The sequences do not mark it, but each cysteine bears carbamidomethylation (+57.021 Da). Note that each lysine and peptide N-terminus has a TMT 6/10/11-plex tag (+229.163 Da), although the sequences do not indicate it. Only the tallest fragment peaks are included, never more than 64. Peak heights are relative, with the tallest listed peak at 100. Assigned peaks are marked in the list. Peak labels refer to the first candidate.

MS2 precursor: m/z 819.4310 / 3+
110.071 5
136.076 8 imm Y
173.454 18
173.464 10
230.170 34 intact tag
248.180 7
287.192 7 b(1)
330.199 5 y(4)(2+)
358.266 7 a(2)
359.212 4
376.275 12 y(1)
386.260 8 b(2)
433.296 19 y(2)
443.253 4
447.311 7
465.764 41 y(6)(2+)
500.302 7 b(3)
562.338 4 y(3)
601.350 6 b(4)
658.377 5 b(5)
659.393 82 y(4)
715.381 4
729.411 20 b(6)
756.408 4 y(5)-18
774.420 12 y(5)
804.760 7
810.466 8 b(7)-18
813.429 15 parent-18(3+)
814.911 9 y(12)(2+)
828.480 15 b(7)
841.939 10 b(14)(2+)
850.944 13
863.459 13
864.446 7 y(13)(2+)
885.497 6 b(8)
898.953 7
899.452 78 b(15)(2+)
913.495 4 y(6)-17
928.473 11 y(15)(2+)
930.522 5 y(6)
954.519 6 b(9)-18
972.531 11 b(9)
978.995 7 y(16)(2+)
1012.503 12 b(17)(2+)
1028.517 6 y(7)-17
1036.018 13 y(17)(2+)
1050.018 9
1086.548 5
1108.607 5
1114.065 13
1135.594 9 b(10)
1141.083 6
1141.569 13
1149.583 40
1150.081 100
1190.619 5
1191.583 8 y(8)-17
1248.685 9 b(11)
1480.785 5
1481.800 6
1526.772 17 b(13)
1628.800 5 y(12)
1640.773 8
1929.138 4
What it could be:
- GVNTGAVGSYIYDRDPEGK - near certain
Mods: only the fixed ones
Elemental formula: C102[13C]8H172N26[15N]2O35
Error: -1.5 ppm
Explained intensity: 64%
Backbone bonds with an ion: 17 of 18
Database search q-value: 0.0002
Taxon: Homo sapiens
Precursor neutral mass: 2455.271 Da
Stretches of unproven order: Y12-D13

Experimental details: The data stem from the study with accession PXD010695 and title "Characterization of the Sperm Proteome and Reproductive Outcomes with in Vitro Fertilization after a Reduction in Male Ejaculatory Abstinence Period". The material is from Homo sapiens. Sample details: material: sperm from semen; clinical group: normal. Cleaved with trypsin. Spectra from Orbitrap Fusion, fragmentation method HCD.